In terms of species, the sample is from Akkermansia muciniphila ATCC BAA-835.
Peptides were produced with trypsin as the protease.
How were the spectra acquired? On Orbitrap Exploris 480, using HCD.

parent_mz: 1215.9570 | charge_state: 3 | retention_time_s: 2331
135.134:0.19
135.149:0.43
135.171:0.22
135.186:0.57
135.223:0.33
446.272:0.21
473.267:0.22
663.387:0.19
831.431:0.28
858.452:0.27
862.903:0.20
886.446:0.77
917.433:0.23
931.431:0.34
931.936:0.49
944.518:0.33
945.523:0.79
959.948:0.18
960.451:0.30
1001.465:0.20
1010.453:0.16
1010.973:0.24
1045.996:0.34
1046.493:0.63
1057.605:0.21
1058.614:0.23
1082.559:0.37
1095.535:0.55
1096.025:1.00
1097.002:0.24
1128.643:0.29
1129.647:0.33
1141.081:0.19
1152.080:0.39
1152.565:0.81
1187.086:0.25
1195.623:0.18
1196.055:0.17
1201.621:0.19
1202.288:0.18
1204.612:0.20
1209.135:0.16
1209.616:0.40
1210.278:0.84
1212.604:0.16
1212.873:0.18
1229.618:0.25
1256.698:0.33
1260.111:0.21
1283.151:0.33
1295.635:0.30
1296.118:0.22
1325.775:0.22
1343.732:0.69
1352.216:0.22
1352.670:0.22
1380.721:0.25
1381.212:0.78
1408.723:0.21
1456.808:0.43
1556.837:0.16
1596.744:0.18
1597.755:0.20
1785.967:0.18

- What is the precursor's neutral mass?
  3644.849 Da, where the mass equals 3 times (m/z − 1.00728).

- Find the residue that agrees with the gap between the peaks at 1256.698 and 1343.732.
  For a gap of 87.034, the match is serine (S), with residue mass 87.032.

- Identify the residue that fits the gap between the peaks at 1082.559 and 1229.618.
  Measured gap 147.059 versus residue mass 147.068: a match to phenylalanine (F).

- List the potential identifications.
  LREEMNIPVFHDDQHGTAVISGAALLNAAELTGR
Certainty: 99%

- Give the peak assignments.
  y4 (446.27), y8 (831.43), y9 (944.52), y10 (1057.61), y11 (1128.64), y13 (1256.70), y14 (1343.73), y15 (1456.81), y24^2 (1209.14), y27^2 (1380.72), b7 (886.45), b9 (1082.56), b10 (1229.62), b13 (1596.74), b14^2 (862.90), b15^2 (931.43), b16^2 (959.95), b17^2 (1010.45), b18^2 (1046.00), b19^2 (1095.54), b20^2 (1152.08), b10-NH3 (1212.60), b17-H2O^2 (1001.47), b21-NH3^2 (1187.09), a7 (858.45), prec-NH3^3 (1210.28), b15^2 M+1 (931.94), b16^2 M+1 (960.45), b18^2 M+1 (1046.49), y10 M+1 (1058.61), y11 M+1 (1129.65), y27^2 M+1 (1381.21), b13 M+1 (1597.76)

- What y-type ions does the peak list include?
  y4, y8, y9, y10, y11, y13, y14, y15, y24 and y27.

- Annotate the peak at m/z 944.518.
  The ion y9 accounts for m/z 944.518: the last 9 residues (LNAAELTGR), charge 1+.